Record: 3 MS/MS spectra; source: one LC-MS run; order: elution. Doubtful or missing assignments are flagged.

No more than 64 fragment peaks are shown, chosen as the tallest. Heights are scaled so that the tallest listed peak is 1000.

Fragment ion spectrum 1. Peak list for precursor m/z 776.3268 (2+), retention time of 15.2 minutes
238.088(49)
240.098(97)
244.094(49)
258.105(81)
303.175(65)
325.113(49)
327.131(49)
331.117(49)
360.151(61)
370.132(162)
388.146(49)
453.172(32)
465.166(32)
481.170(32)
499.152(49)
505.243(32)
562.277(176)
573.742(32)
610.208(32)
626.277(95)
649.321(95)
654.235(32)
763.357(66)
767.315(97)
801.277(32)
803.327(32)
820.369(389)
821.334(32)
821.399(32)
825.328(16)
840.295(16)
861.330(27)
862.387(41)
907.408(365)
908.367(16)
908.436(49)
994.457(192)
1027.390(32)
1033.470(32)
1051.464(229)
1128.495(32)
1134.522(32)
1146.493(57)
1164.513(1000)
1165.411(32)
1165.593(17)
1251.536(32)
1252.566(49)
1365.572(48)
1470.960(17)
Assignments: y3 (303.18); y6 (562.28); y7 (649.32); y8 (763.36); y9 (820.37); y10 (907.41); y11 (994.46); y12 (1051.46); y13 (1164.51); y14 (1251.54); y14^2+ (626.28); y16 (1365.57); b3 (244.09); b5 (388.15); y13-18 (1146.49); y13-18^2+ (573.74); b5-18 (370.13); a5 (360.15); p-18^2+ (767.32)
Shortlist:
  GEGGSP(+15.99)GSSGNSGAMGAR (prob. 0.75)
  something else (prob. 0.25)

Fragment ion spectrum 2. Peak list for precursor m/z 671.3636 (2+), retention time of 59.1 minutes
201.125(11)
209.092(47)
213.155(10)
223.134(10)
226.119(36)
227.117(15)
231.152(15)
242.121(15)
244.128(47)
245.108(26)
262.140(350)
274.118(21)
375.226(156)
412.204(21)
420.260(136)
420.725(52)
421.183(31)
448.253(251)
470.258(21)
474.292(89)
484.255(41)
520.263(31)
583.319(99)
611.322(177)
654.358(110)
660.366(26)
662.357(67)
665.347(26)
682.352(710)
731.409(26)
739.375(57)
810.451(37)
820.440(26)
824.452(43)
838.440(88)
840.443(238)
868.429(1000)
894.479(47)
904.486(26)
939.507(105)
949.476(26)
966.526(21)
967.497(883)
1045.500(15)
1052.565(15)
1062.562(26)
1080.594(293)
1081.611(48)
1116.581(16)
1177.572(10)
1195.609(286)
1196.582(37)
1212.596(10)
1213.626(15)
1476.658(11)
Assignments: no assignments
Shortlist: no peptide assigned

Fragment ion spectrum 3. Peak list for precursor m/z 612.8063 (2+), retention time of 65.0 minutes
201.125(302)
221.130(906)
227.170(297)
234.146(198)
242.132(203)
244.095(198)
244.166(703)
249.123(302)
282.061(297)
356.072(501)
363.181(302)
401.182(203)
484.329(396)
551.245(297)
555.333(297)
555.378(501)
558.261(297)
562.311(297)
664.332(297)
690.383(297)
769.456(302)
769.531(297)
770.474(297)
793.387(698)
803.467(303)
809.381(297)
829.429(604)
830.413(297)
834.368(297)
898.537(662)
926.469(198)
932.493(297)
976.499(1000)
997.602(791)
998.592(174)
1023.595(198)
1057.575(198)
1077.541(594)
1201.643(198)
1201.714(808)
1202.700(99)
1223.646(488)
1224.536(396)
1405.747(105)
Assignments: y2 (244.17); y7 (829.43); y8 (976.50); y9 (1077.54); b2 (249.12); a2 (221.13); internal DWV (401.18)
Shortlist:
  FTFGQDWVPK (prob. 0.75)
  something else (prob. 0.25)

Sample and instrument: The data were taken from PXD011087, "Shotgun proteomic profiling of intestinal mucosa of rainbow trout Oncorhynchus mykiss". The sample derives from Oncorhynchus mykiss. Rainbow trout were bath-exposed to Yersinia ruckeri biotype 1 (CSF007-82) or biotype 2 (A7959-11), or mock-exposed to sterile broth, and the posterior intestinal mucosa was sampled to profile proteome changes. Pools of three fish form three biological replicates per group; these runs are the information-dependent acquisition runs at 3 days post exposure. Sample conditions: material: posterior intestinal mucosa; treatment: Yersinia ruckeri biotype 1 (CSF007-82) bath exposure; time: 3 days post exposure; extract: FASP tryptic digest. Digested with trypsin. Instrument = TripleTOF 5600.